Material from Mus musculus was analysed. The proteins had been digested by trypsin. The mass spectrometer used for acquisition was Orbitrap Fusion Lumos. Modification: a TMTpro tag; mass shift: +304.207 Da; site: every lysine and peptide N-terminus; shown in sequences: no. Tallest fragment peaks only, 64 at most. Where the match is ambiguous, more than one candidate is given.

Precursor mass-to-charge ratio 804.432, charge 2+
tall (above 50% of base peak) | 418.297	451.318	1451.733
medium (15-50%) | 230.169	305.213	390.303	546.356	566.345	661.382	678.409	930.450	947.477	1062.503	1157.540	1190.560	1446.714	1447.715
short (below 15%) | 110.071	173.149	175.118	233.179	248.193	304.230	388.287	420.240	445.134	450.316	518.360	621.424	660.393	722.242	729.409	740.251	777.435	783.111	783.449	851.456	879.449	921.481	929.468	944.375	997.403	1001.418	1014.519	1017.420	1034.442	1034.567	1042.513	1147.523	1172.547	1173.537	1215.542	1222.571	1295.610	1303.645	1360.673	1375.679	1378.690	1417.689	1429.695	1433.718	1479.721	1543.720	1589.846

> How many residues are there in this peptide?
7 amino acid residues.

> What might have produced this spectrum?
IQDW[+31.9898]YDK
Reliability: strong
Close rivals: none

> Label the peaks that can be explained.
* 305.213 = whole tag
* 390.303 = a1
* 418.297 = b1
* 451.318 = y1
* 518.360 = a2
* 546.356 = b2
* 566.345 = y2
* 661.382 = b3
* 729.409 = y3
* 851.456 = a4
* 879.449 = b4
* 929.468 = y4-H2O
* 930.450 = y4-NH3
* 947.477 = y4
* 1014.519 = a5
* 1042.513 = b5
* 1062.503 = y5
* 1157.540 = b6
* 1172.547 = y6-H2O
* 1173.537 = y6-NH3
* 1190.560 = y6

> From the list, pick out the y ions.
y1, y2, y3, y4, y5 and y6.

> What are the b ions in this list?
b1, b2, b3, b4, b5 and b6.